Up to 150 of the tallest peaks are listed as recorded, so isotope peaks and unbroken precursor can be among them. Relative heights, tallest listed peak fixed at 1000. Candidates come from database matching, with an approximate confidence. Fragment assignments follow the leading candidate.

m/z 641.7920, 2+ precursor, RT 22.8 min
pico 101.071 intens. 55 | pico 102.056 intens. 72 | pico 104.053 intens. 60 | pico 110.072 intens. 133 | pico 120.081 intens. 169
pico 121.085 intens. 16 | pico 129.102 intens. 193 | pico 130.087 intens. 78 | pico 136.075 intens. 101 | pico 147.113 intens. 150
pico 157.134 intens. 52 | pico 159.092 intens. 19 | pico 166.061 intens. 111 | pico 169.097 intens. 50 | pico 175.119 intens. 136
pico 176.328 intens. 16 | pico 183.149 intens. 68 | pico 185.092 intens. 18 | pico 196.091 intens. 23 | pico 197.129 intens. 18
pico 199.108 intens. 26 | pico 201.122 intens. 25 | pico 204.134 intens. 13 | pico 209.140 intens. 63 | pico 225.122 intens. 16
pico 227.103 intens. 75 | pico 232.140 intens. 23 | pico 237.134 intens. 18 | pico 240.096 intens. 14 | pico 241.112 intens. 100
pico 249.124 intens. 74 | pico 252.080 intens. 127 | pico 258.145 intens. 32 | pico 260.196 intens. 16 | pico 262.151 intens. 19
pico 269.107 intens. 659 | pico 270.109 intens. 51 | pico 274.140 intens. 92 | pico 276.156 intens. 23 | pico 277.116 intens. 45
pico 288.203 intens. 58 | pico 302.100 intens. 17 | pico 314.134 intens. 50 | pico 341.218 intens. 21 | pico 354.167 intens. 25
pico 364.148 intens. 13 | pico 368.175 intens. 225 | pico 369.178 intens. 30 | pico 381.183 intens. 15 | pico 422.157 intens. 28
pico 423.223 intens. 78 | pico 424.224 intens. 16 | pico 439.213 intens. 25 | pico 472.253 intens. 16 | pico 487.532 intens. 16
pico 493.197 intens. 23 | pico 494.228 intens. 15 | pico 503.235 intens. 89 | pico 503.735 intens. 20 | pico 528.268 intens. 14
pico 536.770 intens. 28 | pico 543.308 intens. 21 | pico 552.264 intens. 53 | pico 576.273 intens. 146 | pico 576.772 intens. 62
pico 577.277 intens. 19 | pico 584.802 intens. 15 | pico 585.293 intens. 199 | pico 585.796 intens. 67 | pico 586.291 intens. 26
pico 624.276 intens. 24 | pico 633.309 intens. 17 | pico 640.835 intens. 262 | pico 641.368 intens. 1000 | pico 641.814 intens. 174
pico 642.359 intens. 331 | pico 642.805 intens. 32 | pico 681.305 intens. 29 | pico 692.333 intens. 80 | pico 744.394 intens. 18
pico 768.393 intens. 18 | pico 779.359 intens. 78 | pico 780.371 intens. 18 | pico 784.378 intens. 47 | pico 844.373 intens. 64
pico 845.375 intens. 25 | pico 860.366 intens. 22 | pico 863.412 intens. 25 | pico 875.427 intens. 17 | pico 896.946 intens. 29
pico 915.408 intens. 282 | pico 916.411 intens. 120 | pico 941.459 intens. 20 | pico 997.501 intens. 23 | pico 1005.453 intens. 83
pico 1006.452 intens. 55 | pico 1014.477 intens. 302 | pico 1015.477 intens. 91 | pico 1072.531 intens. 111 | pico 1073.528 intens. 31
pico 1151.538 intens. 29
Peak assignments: 147.113 = y1 | 276.156 = y2 | 423.223 = y3 | 552.264 = y4 | 681.305 = y5 | 844.373 = y6 | 915.408 = y7 | 1014.477 = y8 | 1151.538 = y9 | 576.273 = y9++ | 269.107 = b2 | 368.175 = b3 | 439.213 = b4 | 860.366 = b7 | 129.102 = y1-H2O | 130.087 = y1-NH3 | 258.145 = y2-H2O | 241.112 = a2 | 209.140 = internal HV-CO | 237.134 = internal HV | 249.124 = internal EF-CO | 277.116 = internal EF | 364.148 = internal AYE | 422.157 = internal YEE | 102.056 = immonium E | 104.053 = immonium M | 110.072 = immonium H | 120.081 = immonium F | 136.075 = immonium Y | 121.085 = immonium F isotope | 270.109 = b2 isotope | 369.178 = b3 isotope | 424.224 = y3 isotope | 576.772 = y9++ isotope | 577.277 = y9++ 2nd isotope | 845.375 = y6 isotope | 916.411 = y7 isotope | 1015.477 = y8 isotope
Putative peptide: MHVAYEEFEK (firm, 99%)
Chemical formula: C58H83N13O18S
Theoretical neutral mass: 1281.5700 Da
Matched intensity: 47%
From protein: Cytoplasmic dynein 1 heavy chain 1 (DYNC1H1, Q14204)
Organism: Homo sapiens
Precursor neutral mass: 1281.569 Da

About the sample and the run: Sample source (organism): Homo sapiens. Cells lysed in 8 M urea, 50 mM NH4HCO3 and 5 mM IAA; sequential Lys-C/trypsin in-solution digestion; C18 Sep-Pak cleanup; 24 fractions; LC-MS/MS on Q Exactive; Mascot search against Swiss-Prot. Which fragmentation method? HCD.